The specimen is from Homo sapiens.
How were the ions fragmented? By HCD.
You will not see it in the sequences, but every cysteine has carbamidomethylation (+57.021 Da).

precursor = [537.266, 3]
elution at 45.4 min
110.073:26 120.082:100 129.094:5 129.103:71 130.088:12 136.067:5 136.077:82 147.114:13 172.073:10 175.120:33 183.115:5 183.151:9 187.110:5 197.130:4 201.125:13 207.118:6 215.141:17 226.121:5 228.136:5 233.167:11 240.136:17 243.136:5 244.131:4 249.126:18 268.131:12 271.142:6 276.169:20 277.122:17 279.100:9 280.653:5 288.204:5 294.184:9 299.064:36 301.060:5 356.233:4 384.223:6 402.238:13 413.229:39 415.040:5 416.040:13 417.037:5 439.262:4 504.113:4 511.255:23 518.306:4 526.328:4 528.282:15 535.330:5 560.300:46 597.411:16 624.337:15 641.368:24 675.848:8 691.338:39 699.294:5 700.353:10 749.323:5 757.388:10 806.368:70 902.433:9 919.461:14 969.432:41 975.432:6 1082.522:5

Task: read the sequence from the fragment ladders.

Neutral precursor mass: 1608.776 Da, from m/z 537.266 at charge 3+.

y series (read from the C-terminus; start 19.018, water plus a proton):
y1 175.120: +156.102 = R
y2 276.169: +101.049 = T
y3 413.229: +137.060 = H
y4 560.300: +147.071 = F
y5 691.338: +131.038 = M
y6 806.368: +115.030 = D
y7 969.432: +163.064 = Y
y8 1082.522: +113.090 = L/I
Beyond the last y ion, up to the whole peptide (MH+): 527.26 = a gap (residues unknown)

Reading from the N-terminal end, the b series starts at a proton (1.007):
b 528.282: +527.275 = a gap (residues unknown)
b 641.368: +113.086 = L/I
b 919.461: +278.093 = a gap that could be D + Y, or F + M, or M + M(+15.99)

Combined: <527.275>LYDMFHTR. These steps give only the mass of each gap. Each L may be isoleucine.

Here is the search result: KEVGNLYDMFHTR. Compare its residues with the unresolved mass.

527.275 = KEVGN (calculated 527.270)
Total: 1608.772 Da calculated, 1608.776 Da from the precursor.

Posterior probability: 0.99
Fragment assignments: y1 175.120 | y2 276.169 | y3 413.229 | y3^2+ 207.118 | y4 560.300 | y4^2+ 280.653 | y5 691.338 | y6 806.368 | y7 969.432 | y8 1082.522 | b5 528.282 | b6 641.368 | b8 919.461 | b2-H2O 240.136 | b5-NH3 511.255 | b6-NH3 624.337 | b8-NH3 902.433 | internal GN 172.073 | internal NL 228.136 | internal VGN 271.142 | internal YD 279.100 | imm H 110.073 | imm F 120.082 | imm Y 136.077